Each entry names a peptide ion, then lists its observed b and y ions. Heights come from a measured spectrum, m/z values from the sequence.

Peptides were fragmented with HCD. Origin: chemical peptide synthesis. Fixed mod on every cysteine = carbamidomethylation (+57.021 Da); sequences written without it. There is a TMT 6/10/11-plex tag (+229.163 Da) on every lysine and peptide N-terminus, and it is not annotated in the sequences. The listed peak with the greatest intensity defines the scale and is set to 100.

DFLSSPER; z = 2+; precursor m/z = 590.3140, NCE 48
175.1190 100 y1
304.1616 3 y2
345.1971 93 b1
401.2143 17 y3
488.2463 7 y4
492.2656 57 b2
575.2784 6 y5
605.3496 24 b3
688.3624 3 y6
692.3817 16 b4
779.4137 5 b5
835.4308 15 y7

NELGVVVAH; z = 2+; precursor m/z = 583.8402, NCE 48
156.0768 86 y1
227.1139 16 y2
326.1823 1 y3
344.2131 17 b1
473.2557 47 b2
586.3398 25 b3
643.3613 100 b4
742.4297 34 b5
841.4981 7 b6

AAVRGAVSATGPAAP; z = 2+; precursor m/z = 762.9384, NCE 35
116.0706 11 y1
187.1077 11 y2
301.2073 3 b1
355.1976 3 y4
506.8087 2 b9++
557.3325 5 b10++
585.8433 38 b11++
634.3696 31 b12++
669.8882 100 b13++
705.4067 54 b14++
854.5410 1 b7
941.5730 2 b8
1012.6101 3 b9
1113.6577 4 b10
1153.6324 2 y13
1170.6792 14 b11
1338.7692 3 b13
1409.8063 2 b14

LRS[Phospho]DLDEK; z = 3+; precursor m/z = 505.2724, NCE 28
250.1813 6 b2++
310.6763 1 y3++
333.6805 25 b3++
343.2543 2 b1
376.2757 24 y1
391.1940 100 b4++
447.7360 23 b5++
569.7708 10 b7++
620.3453 38 y3
733.4293 30 y4
848.4563 9 y5
1015.4547 2 y6

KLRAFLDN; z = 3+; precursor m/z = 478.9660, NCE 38
133.0608 100 y1
248.0877 33 y2
294.2177 33 b1++
350.7597 22 b2++
428.8103 28 b3++
464.3288 17 b4++
537.8630 83 b5++
594.4051 39 b6++
651.9185 100 b7++

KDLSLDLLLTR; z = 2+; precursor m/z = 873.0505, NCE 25
175.1190 17 y1
276.1666 5 y2
389.2507 3 y3
565.8447 6 b6++
587.4281 9 b1
615.4188 100 y5
622.3867 7 b7++
678.9288 9 b8++
702.4550 37 b2
735.4708 11 b9++
785.9946 8 b10++
815.5391 4 b3
843.5298 5 y7
1043.6459 33 y9
1130.6821 98 b6
1158.6729 11 y10
1356.8502 5 b8
1469.9343 5 b9
1570.9821 7 b10

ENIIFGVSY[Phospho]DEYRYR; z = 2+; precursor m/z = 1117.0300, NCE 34
175.1190 22 y1
338.1823 16 y2
359.2128 45 b1
473.2557 83 b2
494.2834 6 y3
586.3398 100 b3
657.3467 19 y4
694.2875 2 y10++
699.4238 94 b4
767.8218 4 y11++
786.3893 47 y5
824.3638 6 y12++
846.4922 40 b5
903.5137 25 b6
937.9273 6 y14++
948.4426 7 b13++
1002.5822 18 b7
1029.9742 8 b14++
1089.6141 7 b8
1144.4459 3 y7
1231.4779 8 y8
1387.5679 12 y10
1447.6708 9 b10
1534.6362 10 y11
1647.7203 4 y12

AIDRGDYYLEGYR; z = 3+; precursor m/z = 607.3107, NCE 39
175.1190 70 y1
301.2073 17 b1
338.1823 5 y2
343.2133 10 b4++
371.7241 4 b5++
395.2037 61 y3
414.2914 18 b2
429.2375 100 b6++
510.7692 18 b7++
524.2463 30 y4
529.3184 39 b3
592.3009 35 b8++
637.3304 36 y5
646.3069 29 y10++
648.8429 22 b9++
713.3642 26 b10++
741.8749 21 b11++
800.3937 20 y6
963.4570 38 y7
1078.4840 4 y8
1135.5055 5 y9

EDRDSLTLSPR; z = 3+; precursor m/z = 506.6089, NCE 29
175.1190 28 y1
272.1717 12 y2
287.1714 8 y5++
315.6741 23 b3++
359.2037 44 y3
373.1875 85 b4++
416.7036 19 b5++
472.2878 37 y4
474.2397 45 b2
522.7935 87 y9++
573.3355 60 y5
580.3115 91 b8++
623.8275 100 b9++
672.3538 17 b10++
686.4196 16 y6
773.4516 25 y7
888.4785 11 y8

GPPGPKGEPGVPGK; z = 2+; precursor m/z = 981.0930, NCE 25
287.1917 8 b1
376.2757 4 y1
384.2444 3 b2
530.3500 100 y3
589.8503 3 b8++
629.4184 3 y4
712.4373 4 y10++
716.4216 18 b11++
740.9481 2 y11++
783.4926 47 y6
838.0008 86 y13++
969.5566 8 y8
992.6293 8 b6
1049.6508 2 b7
1178.6934 47 b8
1332.7676 2 b10
1423.8673 3 y10
1431.8361 66 b11
1577.9415 4 y12

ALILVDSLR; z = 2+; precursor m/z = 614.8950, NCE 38
175.1190 50 y1
288.2030 5 y2
301.2073 36 b1
375.2350 100 y3
414.2914 37 b2
490.2620 5 y4
527.3754 42 b3
589.3304 5 y5
640.4595 40 b4
702.4145 11 y6
739.5280 12 b5
815.4985 9 y7
854.5549 33 b6
928.5826 11 y8
941.5869 9 b7

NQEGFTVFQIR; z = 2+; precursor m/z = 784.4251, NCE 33
175.1190 100 y1
288.2030 11 y2
344.2131 66 b1
416.2616 12 y3
472.2717 41 b2
563.3300 20 y4
601.3143 52 b3
658.3358 19 b4
662.3984 11 y5
763.4461 33 y6
805.4042 33 b5
906.4518 47 b6
910.5145 14 y7
967.5359 67 y8
1005.5203 56 b7
1096.5786 27 y9
1152.5887 27 b8
1224.6372 24 y10
1280.6472 21 b9
1393.7313 15 b10